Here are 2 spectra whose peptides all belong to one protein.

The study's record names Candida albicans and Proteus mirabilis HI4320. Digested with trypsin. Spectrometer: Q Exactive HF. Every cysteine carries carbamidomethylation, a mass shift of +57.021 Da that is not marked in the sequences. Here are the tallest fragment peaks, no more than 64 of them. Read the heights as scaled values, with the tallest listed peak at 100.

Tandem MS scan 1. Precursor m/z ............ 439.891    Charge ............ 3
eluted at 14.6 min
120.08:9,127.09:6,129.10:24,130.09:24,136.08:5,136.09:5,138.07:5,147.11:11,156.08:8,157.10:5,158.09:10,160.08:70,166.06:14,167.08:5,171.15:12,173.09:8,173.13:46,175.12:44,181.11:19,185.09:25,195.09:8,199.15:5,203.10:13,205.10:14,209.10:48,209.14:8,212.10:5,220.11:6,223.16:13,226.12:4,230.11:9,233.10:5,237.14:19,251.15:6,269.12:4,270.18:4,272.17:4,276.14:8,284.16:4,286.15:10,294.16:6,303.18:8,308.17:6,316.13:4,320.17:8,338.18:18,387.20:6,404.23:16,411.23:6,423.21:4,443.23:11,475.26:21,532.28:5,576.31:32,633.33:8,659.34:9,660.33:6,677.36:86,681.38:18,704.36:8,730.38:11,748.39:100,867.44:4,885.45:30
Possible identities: {"MTTVHATTATQR": "99%"}
Peaks accounted for: 175.12 -> y1, 303.18 -> y2, 404.23 -> y3, 475.26 -> y4, 576.31 -> y5, 677.36 -> y6, 748.39 -> y7, 885.45 -> y8, 443.23 -> y8++, 233.10 -> b2, 158.09 -> y1-NH3, 286.15 -> y2-NH3, 387.20 -> y3-NH3, 659.34 -> y6-H2O, 660.33 -> y6-NH3, 730.38 -> y7-H2O, 867.44 -> y8-H2O, 316.13 -> b3-H2O, 205.10 -> a2, 173.09 -> internal AT, 181.11 -> internal HA-CO, 185.09 -> internal TT-H2O, 203.10 -> internal TT, 209.10 -> internal HA, 209.14 -> internal VH-CO, 212.10 -> internal TQ-H2O, 230.11 -> internal TQ, 237.14 -> internal VH, 308.17 -> internal VHA, 320.17 -> internal TVH-H2O, 338.18 -> internal TVH

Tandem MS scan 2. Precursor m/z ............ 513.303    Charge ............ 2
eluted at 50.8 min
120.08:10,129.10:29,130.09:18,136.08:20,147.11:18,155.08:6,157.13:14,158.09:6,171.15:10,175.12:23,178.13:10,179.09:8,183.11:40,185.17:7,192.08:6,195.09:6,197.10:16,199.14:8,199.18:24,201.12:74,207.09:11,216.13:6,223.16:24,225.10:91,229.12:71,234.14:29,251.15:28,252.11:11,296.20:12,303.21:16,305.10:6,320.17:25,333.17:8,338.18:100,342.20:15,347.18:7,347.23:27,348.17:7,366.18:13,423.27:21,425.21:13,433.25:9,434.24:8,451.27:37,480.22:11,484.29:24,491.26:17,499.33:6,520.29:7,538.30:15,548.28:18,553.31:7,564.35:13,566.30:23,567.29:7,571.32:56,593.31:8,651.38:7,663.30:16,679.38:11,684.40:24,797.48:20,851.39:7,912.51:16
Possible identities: {"LDLISHISK": "99%"}
Peaks accounted for: 147.11 -> y1, 234.14 -> y2, 347.23 -> y3, 484.29 -> y4, 571.32 -> y5, 684.40 -> y6, 797.48 -> y7, 912.51 -> y8, 229.12 -> b2, 342.20 -> b3, 679.38 -> b6, 129.10 -> y1-H2O, 130.09 -> y1-NH3, 216.13 -> y2-H2O, 553.31 -> y5-H2O, 201.12 -> a2, 651.38 -> a6, 320.17 -> internal ISH-H2O, 338.18 -> internal ISH, 425.21 -> internal SHIS, 451.27 -> internal LISH

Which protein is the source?
Glyceraldehyde-3-phosphate dehydrogenase (gapA, B4EXT7, Proteus mirabilis).

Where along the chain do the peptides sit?
MTTVHATTATQR (173-184), LDLISHISK (323-331).

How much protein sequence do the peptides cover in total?
21/331 residues (6%).